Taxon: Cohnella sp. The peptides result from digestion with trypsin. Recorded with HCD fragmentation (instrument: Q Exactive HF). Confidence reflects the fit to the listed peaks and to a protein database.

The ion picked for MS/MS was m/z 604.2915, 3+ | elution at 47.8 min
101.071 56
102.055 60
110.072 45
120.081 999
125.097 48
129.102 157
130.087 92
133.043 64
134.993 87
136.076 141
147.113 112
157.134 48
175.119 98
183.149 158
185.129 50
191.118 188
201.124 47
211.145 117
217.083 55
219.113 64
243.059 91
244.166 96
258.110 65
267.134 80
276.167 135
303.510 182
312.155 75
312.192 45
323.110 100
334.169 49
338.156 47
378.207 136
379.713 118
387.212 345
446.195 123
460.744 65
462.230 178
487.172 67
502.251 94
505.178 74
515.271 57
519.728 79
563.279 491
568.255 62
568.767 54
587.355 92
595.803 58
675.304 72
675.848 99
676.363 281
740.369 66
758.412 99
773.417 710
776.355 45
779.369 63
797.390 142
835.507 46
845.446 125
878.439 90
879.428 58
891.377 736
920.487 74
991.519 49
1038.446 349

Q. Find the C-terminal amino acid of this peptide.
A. Arginine, i.e. R.

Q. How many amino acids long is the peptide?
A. 16 residues in total.

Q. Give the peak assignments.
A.
- y1 +R, 175.119
- y2 +T, 276.167
- y4 +GE, 462.230
- y5 +T, 563.279
- y6 +L, 676.363
- y7 +P, 773.417
- y7^2, 387.212
- y8 +F, 920.487
- y8^2, 460.744
- b5, 515.271
- b6 +C(cam), 675.304
- b6^2, 338.156
- b7 +T, 776.355
- b8 +D, 891.377
- b8^2, 446.195
- b9 +F, 1038.446
- b9^2, 519.728
- b10^2 +P, 568.255
- y7-H2O^2, 378.207
- int(PL-CO), 183.149
- int(PL), 211.145
- int(TD), 217.083
- int(PLT), 312.192
- imm E, 102.055
- imm F, 120.081
- imm C(cam), 133.043

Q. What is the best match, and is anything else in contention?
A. RPGGFC(cam)TDFPLTGETR (near certain)

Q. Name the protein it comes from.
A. M3 family oligoendopeptidase (KB449_04610, A0ABT6TD37, Cohnella hashimotonis), residues 354 to 369.

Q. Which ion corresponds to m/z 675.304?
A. At m/z 675.304: b6, corresponding to the first 6 residues (RPGGFC), charge 1+.